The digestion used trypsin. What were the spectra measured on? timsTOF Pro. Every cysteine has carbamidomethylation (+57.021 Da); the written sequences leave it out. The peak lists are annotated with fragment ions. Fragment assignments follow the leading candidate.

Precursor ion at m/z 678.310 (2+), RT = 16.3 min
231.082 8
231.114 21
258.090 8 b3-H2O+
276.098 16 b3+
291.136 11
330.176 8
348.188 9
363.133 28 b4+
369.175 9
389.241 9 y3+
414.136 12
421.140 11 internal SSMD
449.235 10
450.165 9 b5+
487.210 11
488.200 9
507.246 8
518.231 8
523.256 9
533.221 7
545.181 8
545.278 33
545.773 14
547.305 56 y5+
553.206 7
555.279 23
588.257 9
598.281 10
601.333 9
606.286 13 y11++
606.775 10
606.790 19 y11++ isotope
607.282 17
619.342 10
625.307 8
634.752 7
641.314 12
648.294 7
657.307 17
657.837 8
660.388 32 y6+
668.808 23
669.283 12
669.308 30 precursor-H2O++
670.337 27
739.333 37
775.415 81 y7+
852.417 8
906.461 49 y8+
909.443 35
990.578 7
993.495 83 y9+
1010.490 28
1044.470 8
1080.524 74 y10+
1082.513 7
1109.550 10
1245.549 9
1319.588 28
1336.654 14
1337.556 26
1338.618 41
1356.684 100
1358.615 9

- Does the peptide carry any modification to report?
  No modifications to list.

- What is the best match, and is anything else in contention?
  GSMSSMDLSAIEK 0.99

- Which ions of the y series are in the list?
  y3, y5, y6, y7, y8, y9, y10 and y11.